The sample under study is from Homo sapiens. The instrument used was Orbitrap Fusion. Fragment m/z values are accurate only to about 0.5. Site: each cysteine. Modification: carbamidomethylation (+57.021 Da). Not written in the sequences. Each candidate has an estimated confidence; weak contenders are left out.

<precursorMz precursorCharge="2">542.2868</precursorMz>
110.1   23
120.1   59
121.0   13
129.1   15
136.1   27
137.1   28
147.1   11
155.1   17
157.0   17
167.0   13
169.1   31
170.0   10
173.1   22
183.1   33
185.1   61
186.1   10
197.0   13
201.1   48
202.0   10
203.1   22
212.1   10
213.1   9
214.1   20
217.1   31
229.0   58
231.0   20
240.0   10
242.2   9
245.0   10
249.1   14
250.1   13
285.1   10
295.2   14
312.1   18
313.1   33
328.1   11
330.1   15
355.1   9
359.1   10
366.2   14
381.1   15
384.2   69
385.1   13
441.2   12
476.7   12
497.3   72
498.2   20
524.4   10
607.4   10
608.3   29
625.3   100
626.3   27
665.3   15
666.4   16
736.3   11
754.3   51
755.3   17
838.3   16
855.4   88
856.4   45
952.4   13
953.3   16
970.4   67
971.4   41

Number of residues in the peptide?
It contains 9 residues.

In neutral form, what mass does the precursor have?
1082.559 Da, i.e. (m/z − 1.00728) × 2.

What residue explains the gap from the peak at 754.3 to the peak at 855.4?
The spacing of 101.1 matches threonine (T), whose residue mass is 101.0.

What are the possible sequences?
LDTEQLAQR(+10) [0.99]

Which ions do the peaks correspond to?
167.0 = y1-H2O, 185.1 = y1, 201.1 = a2, 229.0 = b2, 249.1 = y4++, 295.2 = y2-H2O, 312.1 = b3-H2O, 313.1 = y2, 330.1 = b3, 366.2 = y3-H2O, 384.2 = y3, 385.1 = y3 isotope, 441.2 = b4-H2O, 497.3 = y4, 498.2 = y4 isotope, 608.3 = y5-NH3, 625.3 = y5, 626.3 = y5 isotope, 736.3 = y6-H2O, 754.3 = y6, 755.3 = y6 isotope, 855.4 = y7, 856.4 = y7 isotope, 952.4 = y8-H2O, 970.4 = y8, 971.4 = y8 isotope

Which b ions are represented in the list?
b2 and b3.

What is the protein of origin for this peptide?
Serine/threonine-protein kinase tousled-like 2 (TLK2, Q86UE8), residues 159 to 167.

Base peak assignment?
Assignment for m/z 625.3: y5, i.e. the last 5 residues (QLAQR), charge 1+.